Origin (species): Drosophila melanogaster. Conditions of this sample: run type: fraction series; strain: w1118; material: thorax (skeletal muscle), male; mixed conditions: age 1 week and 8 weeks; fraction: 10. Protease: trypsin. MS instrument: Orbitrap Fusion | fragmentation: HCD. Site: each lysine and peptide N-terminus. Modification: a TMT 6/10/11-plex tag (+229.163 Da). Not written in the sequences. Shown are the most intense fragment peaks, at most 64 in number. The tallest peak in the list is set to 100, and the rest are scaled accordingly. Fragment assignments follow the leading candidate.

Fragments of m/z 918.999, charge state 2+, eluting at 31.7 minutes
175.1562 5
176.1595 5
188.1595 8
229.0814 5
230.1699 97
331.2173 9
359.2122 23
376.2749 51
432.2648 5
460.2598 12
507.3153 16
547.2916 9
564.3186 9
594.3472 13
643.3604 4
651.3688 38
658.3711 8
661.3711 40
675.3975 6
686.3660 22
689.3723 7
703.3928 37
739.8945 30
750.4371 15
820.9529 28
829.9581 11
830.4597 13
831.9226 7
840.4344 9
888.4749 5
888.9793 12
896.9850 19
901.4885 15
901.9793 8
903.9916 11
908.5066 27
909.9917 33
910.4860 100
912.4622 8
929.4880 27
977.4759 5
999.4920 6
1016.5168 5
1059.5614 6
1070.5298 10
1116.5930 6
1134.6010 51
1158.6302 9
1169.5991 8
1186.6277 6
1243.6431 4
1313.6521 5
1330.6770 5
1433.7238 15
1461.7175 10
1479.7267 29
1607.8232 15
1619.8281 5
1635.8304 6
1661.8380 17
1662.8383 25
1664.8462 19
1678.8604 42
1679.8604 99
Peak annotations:
376.2749  y1 +K
507.3153  y2 +M
594.3472  y3 +S
651.3688  y4 +G
750.4371  y5 +V
908.5066  y7 +SA
1134.6010  y9 +PE
689.3723  y11^2 +SR
739.8945  y12^2 +T
359.2122  b1 +E
460.2598  b2 +T
547.2916  b3 +S
703.3928  b4 +R
929.4880  b6 +PE
1016.5168  b7 +S
1186.6277  b9 +AV
1243.6431  b10 +G
1330.6770  b11 +S
1461.7175  b12 +M
1116.5930  y9-H2O
686.3660  b4-NH3
912.4622  b6-NH3
999.4920  b7-NH3
1070.5298  b8-NH3
1169.5991  b9-NH3
1313.6521  b11-NH3
331.2173  a1
432.2648  a2
675.3975  a4
901.4885  a6
1158.6302  a9
1433.7238  a12
909.9917  precursor-H2O^2
910.4860  precursor-NH3^2
230.1699  intact tag
Hits:
* ETSRPESAVGSMK (99%)
Modified residues: only the fixed ones
Chemical formula: C71[13C]8H135N19[15N]2O26S
Monoisotopic mass: 1835.9817 Da
Intensity explained: 61%
Bonds covered: 11 of 12
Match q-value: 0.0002
From protein: Microtubule-associated protein futsch (futsch, Q9W596)
Organism: Drosophila melanogaster
Neutral mass: 1835.983 Da
Order not fixed by the main ion series: P5-E6